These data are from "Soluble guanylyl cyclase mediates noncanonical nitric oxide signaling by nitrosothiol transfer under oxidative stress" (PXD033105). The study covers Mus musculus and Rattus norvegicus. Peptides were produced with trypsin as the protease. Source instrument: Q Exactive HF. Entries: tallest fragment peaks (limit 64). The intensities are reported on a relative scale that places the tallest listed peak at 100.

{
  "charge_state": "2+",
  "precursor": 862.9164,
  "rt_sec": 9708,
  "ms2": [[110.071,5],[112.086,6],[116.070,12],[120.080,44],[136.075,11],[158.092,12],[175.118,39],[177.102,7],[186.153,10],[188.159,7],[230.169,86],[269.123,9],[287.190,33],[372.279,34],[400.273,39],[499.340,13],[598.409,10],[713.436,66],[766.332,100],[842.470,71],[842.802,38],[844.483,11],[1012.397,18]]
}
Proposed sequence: (+229.16)-GLVVDMDGFEEER
P(correct): 0.99
Modified residues: a TMT 6/10/11-plex tag on the N-terminus; Theoretical neutral mass: 1723.8290 Da; Share of listed intensity explained: 75%; Bonds covered: 8 of 12; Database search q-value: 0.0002; Protein match: Alanine--tRNA ligase, cytoplasmic (Aars1, P50475); Location: 433-445; Order not shown by the fragments: G8-E12
Ion assignments: 112.086 immonium R-NH3 | 120.080 immonium F | 158.092 y1-NH3 | 175.118 y1 | 230.169 cleaved tag | 287.190 b1 | 372.279 a2 | 400.273 b2 | 499.340 b3 | 598.409 b4 | 713.436 b5 | 766.332 y6 | 844.483 b6 | 1012.397 y8